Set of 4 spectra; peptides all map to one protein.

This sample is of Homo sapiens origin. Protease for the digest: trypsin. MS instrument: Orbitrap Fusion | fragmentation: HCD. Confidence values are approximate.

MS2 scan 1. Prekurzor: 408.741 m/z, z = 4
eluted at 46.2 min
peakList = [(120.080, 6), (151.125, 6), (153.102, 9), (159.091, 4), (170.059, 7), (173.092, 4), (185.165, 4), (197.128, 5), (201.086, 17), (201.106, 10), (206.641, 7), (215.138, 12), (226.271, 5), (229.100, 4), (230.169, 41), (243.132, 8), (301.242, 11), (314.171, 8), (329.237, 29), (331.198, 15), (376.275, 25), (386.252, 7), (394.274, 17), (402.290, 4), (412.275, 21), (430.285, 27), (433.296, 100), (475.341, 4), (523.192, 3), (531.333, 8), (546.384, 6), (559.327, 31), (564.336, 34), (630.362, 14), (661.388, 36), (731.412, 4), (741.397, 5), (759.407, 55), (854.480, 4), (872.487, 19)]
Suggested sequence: (tmt)-VTEAEIVPMGK(tmt) (99%)
Peak assignments:
- y1, 376.275
- y2, 433.296
- y3, 564.336
- y4, 661.388
- y4++, 331.198
- b1, 329.237
- b2, 430.285
- b3, 559.327
- b4, 630.362
- b5, 759.407
- b6, 872.487
- b2-H2O, 412.275
- b5-H2O, 741.397
- b6-H2O, 854.480
- a1, 301.242
- a2, 402.290
- a3, 531.333
- a5, 731.412
- internal-EA-CO, 173.092
- internal-VP, 197.128
- internal-EA, 201.086
- internal-PM-CO, 201.106
- internal-EI-CO, 215.138
- internal-PM, 229.100
- internal-EI, 243.132
- internal-AEI, 314.171
- whole tag, 230.169

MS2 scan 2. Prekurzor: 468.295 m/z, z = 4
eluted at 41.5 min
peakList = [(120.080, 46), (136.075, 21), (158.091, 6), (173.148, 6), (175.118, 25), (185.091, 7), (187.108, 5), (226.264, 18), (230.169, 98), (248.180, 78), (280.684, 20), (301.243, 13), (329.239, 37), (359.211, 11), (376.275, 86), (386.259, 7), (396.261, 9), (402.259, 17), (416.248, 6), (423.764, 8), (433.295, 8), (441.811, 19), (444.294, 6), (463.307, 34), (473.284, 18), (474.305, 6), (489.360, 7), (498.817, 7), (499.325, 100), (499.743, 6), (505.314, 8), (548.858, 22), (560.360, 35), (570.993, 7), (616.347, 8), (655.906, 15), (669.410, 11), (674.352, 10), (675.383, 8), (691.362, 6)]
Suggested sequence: (tmt)-VPVK(tmt)DVVDPSK(tmt) (99%)
Peak assignments:
- y1, 376.275
- y2, 463.307
- y3, 560.360
- y3++, 280.684
- y4, 675.383
- b1, 329.239
- b4++, 441.811
- b5++, 499.325
- b6++, 548.858
- b8++, 655.906
- b4-NH3++, 433.295
- a1, 301.243
- internal-PS, 185.091
- internal-PVK(tmt)D, 669.410
- whole tag, 230.169

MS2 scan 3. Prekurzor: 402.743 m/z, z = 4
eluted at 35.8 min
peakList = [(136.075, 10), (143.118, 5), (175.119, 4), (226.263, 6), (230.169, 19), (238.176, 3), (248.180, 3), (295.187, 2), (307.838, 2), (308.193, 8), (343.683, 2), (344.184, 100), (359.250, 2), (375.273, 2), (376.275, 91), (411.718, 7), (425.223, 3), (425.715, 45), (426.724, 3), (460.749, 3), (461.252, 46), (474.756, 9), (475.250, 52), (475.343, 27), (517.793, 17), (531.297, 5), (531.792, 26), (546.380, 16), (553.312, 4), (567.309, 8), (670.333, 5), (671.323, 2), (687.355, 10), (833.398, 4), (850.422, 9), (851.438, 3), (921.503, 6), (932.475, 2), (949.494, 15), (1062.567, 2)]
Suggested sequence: (tmt)-ERGDYVLAVK(tmt) (99%)
Peak assignments:
- y1, 376.275
- y2, 475.343
- y2++, 238.176
- y3, 546.380
- b4, 687.355
- b4++, 344.184
- b5, 850.422
- b5++, 425.715
- b6, 949.494
- b6++, 475.250
- b7, 1062.567
- b7++, 531.792
- b8++, 567.309
- y1-NH3, 359.250
- b4-NH3, 670.333
- b5-NH3, 833.398
- a6, 921.503
- imm Y, 136.075
- whole tag, 230.169

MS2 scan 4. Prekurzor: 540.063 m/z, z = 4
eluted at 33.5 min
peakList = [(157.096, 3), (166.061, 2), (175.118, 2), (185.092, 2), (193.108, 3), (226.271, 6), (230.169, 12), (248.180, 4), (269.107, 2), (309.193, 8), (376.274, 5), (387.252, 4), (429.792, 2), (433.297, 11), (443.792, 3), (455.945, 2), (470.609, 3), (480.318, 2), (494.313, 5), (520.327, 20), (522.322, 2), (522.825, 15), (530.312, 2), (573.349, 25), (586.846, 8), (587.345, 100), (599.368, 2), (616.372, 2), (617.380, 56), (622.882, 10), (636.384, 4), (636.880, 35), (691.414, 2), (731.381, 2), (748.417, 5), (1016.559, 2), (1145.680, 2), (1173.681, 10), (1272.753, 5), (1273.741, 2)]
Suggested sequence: (tmt)-K(tmt)GEITGEVHMPSGK(tmt) (99%)
Peak assignments:
- y1, 376.274
- y2, 433.297
- y3, 520.327
- y4, 617.380
- y4++, 309.193
- y5, 748.417
- b3++, 387.252
- b4++, 443.792
- b5++, 494.313
- b6++, 522.825
- b7, 1173.681
- b7++, 587.345
- b8, 1272.753
- b8++, 636.880
- b9+++, 470.609
- y4-H2O, 599.368
- internal-PS-CO, 157.096
- internal-PS, 185.092
- internal-HM, 269.107
- whole tag, 230.169

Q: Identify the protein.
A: Filamin-B (FLNB, O75369).